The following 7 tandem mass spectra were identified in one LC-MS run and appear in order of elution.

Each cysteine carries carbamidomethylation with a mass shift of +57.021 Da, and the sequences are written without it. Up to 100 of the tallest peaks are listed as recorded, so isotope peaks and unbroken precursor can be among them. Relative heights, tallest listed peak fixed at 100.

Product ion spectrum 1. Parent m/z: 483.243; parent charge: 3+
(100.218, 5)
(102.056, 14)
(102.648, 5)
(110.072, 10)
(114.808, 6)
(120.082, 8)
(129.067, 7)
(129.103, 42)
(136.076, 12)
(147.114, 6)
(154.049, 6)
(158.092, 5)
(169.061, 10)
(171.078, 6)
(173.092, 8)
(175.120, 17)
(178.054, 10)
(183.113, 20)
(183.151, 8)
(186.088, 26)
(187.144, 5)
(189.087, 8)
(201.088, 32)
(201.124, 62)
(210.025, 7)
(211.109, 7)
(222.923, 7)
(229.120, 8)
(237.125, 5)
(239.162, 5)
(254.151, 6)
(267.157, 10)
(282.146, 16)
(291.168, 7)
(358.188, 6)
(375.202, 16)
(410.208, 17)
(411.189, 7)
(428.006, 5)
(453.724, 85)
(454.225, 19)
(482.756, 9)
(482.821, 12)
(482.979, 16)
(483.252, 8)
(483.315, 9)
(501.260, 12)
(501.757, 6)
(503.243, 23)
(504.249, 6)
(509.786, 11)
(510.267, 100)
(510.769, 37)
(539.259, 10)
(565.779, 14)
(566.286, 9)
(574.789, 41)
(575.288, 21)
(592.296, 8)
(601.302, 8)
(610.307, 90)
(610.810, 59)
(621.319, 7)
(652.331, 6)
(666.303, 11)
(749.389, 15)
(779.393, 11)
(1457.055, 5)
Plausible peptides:
1) EVAELSGGSERGTR (prob. 90%)
Theoretical neutral mass: 1446.7063 Da; Matched intensity: 61%
Fragment assignments: a(1) = 102.056 | y(1)-NH3 = 158.092 | AE-CO internal = 173.092 | y(1) = 175.120 | AE internal = 201.088 | a(2) = 201.124 | b(2)-H2O = 211.109 | b(2) = 229.120 | b(3)-H2O = 282.146 | y(8)^2 = 410.208 | b(4)-H2O = 411.189 | y(9)^2 = 453.724 | y(9)^2 13C = 454.225 | y(10)-H2O^2 = 501.260 | y(10)-H2O^2 13C = 501.757 | y(10)^2 = 510.267 | y(10)^2 13C = 510.769 | y(11)-H2O^2 = 565.779 | y(11)-H2O^2 13C = 566.286 | y(11)^2 = 574.789 | y(11)^2 13C = 575.288 | y(5)-NH3 = 601.302 | y(12)^2 = 610.307 | y(12)^2 13C = 610.810

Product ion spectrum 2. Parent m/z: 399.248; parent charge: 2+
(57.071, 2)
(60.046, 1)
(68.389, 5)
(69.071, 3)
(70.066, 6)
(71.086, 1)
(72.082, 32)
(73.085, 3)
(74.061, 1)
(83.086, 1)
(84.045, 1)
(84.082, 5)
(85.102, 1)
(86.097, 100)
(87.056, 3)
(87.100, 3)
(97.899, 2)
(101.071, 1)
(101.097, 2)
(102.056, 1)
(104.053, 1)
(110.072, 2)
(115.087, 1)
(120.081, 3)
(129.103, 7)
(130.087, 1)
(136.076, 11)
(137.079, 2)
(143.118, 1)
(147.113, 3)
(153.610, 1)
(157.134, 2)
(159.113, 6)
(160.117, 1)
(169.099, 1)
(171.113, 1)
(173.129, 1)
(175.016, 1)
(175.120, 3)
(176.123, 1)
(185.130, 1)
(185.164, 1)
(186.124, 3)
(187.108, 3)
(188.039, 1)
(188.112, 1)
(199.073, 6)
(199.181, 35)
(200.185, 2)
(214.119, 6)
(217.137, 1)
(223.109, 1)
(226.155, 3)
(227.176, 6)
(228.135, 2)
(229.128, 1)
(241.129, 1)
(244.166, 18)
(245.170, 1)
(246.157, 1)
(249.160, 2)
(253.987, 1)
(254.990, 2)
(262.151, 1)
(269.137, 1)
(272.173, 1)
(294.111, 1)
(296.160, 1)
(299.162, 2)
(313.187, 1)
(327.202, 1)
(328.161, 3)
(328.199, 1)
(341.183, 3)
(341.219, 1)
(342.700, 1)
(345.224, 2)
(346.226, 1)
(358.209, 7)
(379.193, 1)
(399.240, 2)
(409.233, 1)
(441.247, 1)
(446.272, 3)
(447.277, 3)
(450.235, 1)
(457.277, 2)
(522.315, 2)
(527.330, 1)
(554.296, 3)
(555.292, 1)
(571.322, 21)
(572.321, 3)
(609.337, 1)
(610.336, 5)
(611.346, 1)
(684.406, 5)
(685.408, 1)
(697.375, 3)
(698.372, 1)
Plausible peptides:
1) IINVNPK (prob. 99%)
Theoretical neutral mass: 796.4807 Da; Matched intensity: 71%
Fragment assignments: immonium P = 70.066 | immonium V = 72.082 | immonium V 13C = 73.085 | immonium K-NH3 = 84.082 | immonium L/I = 86.097 | immonium N = 87.056 | immonium L/I 13C = 87.100 | y(1)-H2O = 129.103 | y(1)-NH3 = 130.087 | y(1) = 147.113 | NV-CO internal = 186.124 | a(2) = 199.181 | a(2) 13C = 200.185 | NV internal = 214.119 | y(2)-H2O = 226.155 | b(2) = 227.176 | IN internal = 228.135 | y(2) = 244.166 | y(2) 13C = 245.170 | INV internal = 327.202 | NVN internal = 328.161 | y(3)-NH3 = 341.183 | b(3) = 341.219 | y(3) = 358.209 | INVN internal = 441.247 | y(4) = 457.277 | y(5)-NH3 = 554.296 | y(5) = 571.322 | y(5) 13C = 572.321 | y(6) = 684.406 | y(6) 13C = 685.408

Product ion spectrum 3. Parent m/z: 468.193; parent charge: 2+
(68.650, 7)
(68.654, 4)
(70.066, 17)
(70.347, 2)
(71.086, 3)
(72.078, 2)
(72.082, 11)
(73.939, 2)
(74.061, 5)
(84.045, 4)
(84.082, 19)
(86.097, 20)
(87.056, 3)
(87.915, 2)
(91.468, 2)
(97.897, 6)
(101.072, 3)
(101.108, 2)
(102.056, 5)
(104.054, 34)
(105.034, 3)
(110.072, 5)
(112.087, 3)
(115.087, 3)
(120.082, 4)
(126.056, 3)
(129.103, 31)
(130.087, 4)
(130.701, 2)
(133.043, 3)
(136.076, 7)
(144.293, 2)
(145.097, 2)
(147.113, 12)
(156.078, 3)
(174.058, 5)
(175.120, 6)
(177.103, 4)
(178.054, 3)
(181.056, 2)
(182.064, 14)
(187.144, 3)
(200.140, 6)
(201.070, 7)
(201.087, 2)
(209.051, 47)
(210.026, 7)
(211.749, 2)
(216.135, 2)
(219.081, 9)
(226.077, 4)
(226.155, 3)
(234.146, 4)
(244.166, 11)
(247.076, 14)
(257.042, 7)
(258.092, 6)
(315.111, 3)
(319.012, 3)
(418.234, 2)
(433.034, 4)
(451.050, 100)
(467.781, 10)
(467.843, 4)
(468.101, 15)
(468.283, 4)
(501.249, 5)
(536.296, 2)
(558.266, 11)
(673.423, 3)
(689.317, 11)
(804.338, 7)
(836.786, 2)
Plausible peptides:
1) MDMGPCPK (prob. 99%)
Theoretical neutral mass: 934.3711 Da; Matched intensity: 33%
Fragment assignments: immonium P = 70.066 | immonium K-NH3 = 84.082 | immonium K = 101.108 | immonium M = 104.054 | y(1)-H2O = 129.103 | y(1)-NH3 = 130.087 | immonium C(cam) = 133.043 | y(1) = 147.113 | a(2) = 219.081 | y(2)-H2O = 226.155 | y(2) = 244.166 | b(2) = 247.076 | GPC internal = 315.111 | y(4) = 501.249 | y(5) = 558.266 | y(6) = 689.317 | y(7) = 804.338

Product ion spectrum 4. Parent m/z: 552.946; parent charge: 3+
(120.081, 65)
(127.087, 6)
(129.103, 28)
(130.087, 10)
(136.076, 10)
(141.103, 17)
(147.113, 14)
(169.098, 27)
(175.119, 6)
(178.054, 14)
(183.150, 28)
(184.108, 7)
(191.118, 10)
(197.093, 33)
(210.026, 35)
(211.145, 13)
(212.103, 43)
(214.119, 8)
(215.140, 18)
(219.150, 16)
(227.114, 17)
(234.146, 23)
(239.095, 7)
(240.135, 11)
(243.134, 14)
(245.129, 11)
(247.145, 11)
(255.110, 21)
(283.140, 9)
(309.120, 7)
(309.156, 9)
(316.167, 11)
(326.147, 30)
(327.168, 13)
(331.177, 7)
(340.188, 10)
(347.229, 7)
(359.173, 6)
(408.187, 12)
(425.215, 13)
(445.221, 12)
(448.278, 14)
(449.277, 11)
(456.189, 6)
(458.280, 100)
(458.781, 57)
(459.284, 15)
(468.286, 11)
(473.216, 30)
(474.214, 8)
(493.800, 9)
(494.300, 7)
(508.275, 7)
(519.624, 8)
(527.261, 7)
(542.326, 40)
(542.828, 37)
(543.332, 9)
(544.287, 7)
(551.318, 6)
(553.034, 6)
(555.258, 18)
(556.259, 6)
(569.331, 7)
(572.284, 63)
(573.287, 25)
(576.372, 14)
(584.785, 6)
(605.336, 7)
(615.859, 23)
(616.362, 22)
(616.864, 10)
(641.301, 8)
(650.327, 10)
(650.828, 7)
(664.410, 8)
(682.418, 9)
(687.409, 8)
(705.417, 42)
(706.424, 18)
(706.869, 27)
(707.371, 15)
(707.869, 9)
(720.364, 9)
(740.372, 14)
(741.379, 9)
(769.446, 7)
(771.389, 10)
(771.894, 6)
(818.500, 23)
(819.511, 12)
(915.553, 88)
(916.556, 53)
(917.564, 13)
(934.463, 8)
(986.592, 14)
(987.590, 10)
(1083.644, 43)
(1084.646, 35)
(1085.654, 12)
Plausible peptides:
1) VFLEYADVDGSSKAR (prob. 90%)
Theoretical neutral mass: 1655.8155 Da; Matched intensity: 8%
Fragment assignments: immonium F = 120.081 | immonium Y = 136.076 | y(1) = 175.119 | a(2) = 219.150 | b(2) = 247.145 | y(11)^2 = 584.785 | y(6) = 605.336 | y(7) = 720.364 | y(9) = 934.463

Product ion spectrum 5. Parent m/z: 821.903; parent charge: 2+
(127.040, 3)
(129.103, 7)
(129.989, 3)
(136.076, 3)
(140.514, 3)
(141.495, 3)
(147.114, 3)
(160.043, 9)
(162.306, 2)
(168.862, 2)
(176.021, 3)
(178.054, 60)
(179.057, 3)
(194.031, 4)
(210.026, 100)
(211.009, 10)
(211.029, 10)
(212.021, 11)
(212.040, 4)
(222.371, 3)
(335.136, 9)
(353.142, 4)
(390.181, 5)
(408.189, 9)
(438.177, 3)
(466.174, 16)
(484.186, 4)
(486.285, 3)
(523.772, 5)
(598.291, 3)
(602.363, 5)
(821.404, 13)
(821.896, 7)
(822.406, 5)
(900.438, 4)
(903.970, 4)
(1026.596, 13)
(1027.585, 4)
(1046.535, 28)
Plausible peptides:
1) [-17.0265]-QGPSMLPTMDKGQAAK (prob. 90%)
Theoretical neutral mass: 1641.7855 Da; Matched intensity: 21%
Fragment assignments: y(1)-H2O = 129.103 | y(1) = 147.114 | b(4)-H2O = 335.136 | b(4) = 353.142 | b(5)-H2O = 466.174 | b(5) = 484.186 | y(10)^2 = 523.772 | y(6) = 602.363 | y(10) = 1046.535

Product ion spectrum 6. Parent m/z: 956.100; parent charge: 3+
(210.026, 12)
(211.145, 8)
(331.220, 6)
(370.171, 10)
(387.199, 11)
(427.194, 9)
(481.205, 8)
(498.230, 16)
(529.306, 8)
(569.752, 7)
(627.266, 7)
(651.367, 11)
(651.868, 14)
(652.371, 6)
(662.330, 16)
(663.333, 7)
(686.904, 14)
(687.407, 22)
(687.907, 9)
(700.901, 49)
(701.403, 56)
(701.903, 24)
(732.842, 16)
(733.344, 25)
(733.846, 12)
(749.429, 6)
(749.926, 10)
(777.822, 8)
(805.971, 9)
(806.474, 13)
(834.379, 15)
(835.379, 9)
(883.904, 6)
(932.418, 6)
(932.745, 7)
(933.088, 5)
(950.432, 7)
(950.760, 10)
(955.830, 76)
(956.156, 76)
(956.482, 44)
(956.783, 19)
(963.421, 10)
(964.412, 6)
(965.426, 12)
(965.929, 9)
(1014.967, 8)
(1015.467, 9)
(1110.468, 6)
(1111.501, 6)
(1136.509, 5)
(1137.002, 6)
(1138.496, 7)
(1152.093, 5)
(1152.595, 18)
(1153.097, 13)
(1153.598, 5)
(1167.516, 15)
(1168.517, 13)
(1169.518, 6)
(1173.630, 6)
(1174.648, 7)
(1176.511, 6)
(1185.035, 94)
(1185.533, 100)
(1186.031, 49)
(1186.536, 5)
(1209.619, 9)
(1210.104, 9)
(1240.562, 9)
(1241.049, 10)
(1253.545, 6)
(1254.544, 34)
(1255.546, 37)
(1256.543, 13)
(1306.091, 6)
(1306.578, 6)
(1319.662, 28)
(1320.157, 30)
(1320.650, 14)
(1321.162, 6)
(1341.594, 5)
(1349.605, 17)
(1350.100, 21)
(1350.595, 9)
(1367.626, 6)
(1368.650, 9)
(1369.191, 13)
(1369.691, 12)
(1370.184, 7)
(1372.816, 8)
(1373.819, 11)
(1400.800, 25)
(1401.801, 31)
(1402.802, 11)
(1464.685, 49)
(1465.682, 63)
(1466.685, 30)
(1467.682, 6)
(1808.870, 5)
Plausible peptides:
1) APSNQPNEVYLVWDDEAMSMEERR (prob. 99%)
Theoretical neutral mass: 2865.2698 Da; Matched intensity: 29%
Fragment assignments: y(2) = 331.220 | b(4) = 370.171 | PSNQ internal = 427.194 | b(5)-NH3 = 481.205 | b(5) = 498.230 | y(9)^2 = 569.752 | y(10)^2 = 627.266 | y(12)^2 = 777.822 | y(14)^2 = 883.904 | y(23)^3 = 932.418 | y(23)^3 13C = 932.745 | y(23)^3 13C2 = 933.088 | precursor-NH3^3 = 950.432 | precursor-NH3^3 13C = 950.760 | y(15)^2 = 965.426 | y(15)^2 13C = 965.929 | y(16)^2 = 1014.967 | y(16)^2 13C = 1015.467 | y(18)^2 = 1136.509 | y(18)^2 13C = 1137.002 | y(9) = 1138.496 | y(19)-NH3^2 = 1176.511 | y(19)^2 = 1185.035 | y(19)^2 13C = 1185.533 | y(19)^2 13C2 = 1186.031 | y(19)^2 13C3 = 1186.536 | y(20)-NH3^2 = 1240.562 | y(10) = 1253.545 | y(21)^2 = 1306.091 | y(22)^2 = 1349.605 | y(22)^2 13C = 1350.100 | y(22)^2 13C2 = 1350.595

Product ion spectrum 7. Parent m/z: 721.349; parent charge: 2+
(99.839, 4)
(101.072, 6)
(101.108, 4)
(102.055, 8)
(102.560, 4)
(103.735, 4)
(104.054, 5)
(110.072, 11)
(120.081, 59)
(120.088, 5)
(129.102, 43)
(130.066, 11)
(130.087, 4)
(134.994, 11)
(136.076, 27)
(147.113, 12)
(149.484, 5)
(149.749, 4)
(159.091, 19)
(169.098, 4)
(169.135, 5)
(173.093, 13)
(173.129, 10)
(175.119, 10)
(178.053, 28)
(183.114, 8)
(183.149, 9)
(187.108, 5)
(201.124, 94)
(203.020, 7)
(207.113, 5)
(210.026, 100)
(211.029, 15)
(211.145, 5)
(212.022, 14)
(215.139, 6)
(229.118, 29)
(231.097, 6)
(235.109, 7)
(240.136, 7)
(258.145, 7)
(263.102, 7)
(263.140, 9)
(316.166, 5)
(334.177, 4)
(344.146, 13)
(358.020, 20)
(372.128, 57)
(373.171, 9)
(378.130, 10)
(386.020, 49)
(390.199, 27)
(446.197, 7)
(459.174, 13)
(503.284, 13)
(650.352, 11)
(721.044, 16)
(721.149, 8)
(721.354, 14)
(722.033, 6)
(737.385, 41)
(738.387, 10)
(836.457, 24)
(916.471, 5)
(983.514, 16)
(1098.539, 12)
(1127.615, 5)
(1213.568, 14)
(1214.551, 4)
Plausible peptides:
1) DLDDFVSFINEK (prob. 99%)
Theoretical neutral mass: 1440.6773 Da; Matched intensity: 45%
Fragment assignments: immonium K = 101.108 | immonium E = 102.055 | immonium F = 120.081 | y(1)-H2O = 129.102 | y(1)-NH3 = 130.087 | y(1) = 147.113 | a(2) = 201.124 | b(2) = 229.118 | y(2)-H2O = 258.145 | FVS-H2O internal = 316.166 | FVS internal = 334.177 | b(3) = 344.146 | y(3)-NH3 = 373.171 | DDF internal = 378.130 | y(3) = 390.199 | b(4) = 459.174 | y(4) = 503.284 | y(5) = 650.352 | y(6) = 737.385 | y(6) 13C = 738.387 | y(7) = 836.457 | y(8) = 983.514 | y(9) = 1098.539 | y(10) = 1213.568

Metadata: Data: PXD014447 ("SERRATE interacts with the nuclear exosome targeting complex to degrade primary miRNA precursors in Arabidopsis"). Biological source: Arabidopsis thaliana. Co-immunoprecipitation with tagged NEXT complex subunits (ZCCHC8A, ZCCHC8B, RBM7) and SERRATE from Arabidopsis flowers was used to identify interaction partners, compared with control IPs in wild-type Col-0. The study tests whether SERRATE recruits the nuclear exosome targeting complex to degrade primary miRNA precursors. Proteolysis was carried out with trypsin. Note that the instrument was Q Exactive.